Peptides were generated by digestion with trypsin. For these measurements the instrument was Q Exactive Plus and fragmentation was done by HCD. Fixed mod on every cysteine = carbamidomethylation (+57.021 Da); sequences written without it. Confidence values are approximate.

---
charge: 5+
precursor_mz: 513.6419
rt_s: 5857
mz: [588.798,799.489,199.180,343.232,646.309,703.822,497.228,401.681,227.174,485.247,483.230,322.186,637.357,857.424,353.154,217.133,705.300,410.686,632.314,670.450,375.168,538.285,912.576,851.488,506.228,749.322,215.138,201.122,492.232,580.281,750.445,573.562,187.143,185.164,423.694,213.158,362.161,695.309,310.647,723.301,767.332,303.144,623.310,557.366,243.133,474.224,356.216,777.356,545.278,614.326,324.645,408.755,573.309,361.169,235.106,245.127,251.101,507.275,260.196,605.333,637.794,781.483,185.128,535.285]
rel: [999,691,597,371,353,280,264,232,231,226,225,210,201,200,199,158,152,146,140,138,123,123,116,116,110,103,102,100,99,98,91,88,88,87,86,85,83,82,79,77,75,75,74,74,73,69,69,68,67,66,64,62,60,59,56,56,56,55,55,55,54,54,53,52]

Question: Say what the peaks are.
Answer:
y2+ 322.19
b6-H2O++ 324.65
b7-H2O++ 375.17
b8-H2O++ 423.69
internal HTPF 483.23
y3+ 485.25
b9-H2O++ 497.23
b9++ 506.23
internal YRPQ 545.28
y8-NH3++ 580.28
y8++ 588.80
y4+ 632.31
y9-NH3++ 637.79
y9++ 646.31
y10-NH3++ 695.31
y10++ 703.82
b7-H2O+ 749.32
b7+ 767.33
y11++ 777.36
y6+ 857.42

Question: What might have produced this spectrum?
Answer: EEGGRHTPFFN[Deamidated]N[Deamidated]YRPQFYFR [very strong, 99%]